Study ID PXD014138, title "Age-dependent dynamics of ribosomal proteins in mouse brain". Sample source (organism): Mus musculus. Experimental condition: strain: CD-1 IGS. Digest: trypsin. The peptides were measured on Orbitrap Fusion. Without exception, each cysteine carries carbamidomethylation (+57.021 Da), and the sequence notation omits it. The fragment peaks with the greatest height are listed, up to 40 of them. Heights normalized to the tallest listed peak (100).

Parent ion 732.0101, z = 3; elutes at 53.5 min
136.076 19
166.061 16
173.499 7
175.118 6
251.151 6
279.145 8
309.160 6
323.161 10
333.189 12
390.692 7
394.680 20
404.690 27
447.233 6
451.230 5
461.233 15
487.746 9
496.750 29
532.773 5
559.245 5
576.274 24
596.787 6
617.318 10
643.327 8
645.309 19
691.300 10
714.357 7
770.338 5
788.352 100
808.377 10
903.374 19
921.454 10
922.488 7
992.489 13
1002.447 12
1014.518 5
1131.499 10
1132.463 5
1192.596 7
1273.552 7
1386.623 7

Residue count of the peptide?
20 residues in total.

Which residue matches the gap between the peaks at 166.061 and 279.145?
Observed 113.084, residue mass 113.084, matched to leucine or isoleucine (L/I).

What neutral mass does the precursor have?
2193.008 Da, i.e. (m/z − 1.00728) × 3.

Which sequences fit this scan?
(fo)-HLATGHYLAAEVDPDQDASR
Confidence: probable

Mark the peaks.
788.35 → y7
496.75 → b9^2
404.69 → b7^2
576.27 → y5
394.68 → y7^2
903.37 → y8
136.08 → Y immonium
645.31 → b6
166.06 → b1
461.23 → b8^2
992.49 → b9
1002.45 → y9
333.19 → y3
617.32 → a6
808.38 → b7
323.16 → b6^2
691.30 → y6
1131.50 → y10
921.45 → b8
487.75 → b9-H2O^2
279.15 → b2
1273.55 → y12
251.15 → a2
596.79 → b11^2
175.12 → y1
770.34 → y7-H2O
559.25 → y5-NH3
451.23 → b4